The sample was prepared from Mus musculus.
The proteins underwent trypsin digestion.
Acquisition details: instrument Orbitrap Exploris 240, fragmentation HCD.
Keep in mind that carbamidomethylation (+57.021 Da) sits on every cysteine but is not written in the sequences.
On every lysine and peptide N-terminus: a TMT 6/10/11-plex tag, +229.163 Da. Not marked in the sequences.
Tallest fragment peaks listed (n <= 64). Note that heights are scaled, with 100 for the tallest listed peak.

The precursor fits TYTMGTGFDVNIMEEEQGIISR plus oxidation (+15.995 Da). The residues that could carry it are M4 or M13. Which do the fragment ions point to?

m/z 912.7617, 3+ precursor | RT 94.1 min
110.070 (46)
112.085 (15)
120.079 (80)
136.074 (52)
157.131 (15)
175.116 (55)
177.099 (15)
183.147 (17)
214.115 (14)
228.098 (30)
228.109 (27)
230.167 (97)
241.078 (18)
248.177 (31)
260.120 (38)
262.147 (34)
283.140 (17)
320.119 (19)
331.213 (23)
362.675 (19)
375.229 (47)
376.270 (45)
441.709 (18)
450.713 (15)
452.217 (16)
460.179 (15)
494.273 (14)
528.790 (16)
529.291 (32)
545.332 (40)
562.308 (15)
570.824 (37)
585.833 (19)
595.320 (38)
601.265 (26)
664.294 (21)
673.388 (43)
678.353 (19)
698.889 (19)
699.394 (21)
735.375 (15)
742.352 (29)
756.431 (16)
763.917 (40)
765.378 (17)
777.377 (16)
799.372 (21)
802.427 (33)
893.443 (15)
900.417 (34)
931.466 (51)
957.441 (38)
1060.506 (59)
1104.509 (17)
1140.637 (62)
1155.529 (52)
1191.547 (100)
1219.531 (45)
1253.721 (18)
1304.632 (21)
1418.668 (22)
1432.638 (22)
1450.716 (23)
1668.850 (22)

The residue carrying it is M4: TYTM(ox)GTGFDVNIMEEEQGIISR. For b7 at 957.441, y10 at 1191.547 and b9 at 1219.531, M4 gives a match and placement on M13 gives none.

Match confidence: very high
What each peak is: R-NH3 immonium (112.09) | F immonium (120.08) | Y immonium (136.07) | y1 (175.12) | VN internal (214.12) | cleaved tag (230.17) | y2 (262.15) | GFD internal (320.12) | b1 (331.21) | y3 (375.23) | b2 (494.27) | y5 (545.33) | b3 (595.32) | y6 (673.39) | b4-CH4SO (678.35) | b5-CH4SO (735.38) | b4 (742.35) | b5 (799.37) | y7 (802.43) | b7-CH4SO (893.44) | b6 (900.42) | y8 (931.47) | b7 (957.44) | y9 (1060.51) | b8 (1104.51) | b9-CH4SO (1155.53) | y10 (1191.55) | b9 (1219.53) | y11 (1304.63) | y12 (1418.67) | b11 (1432.64)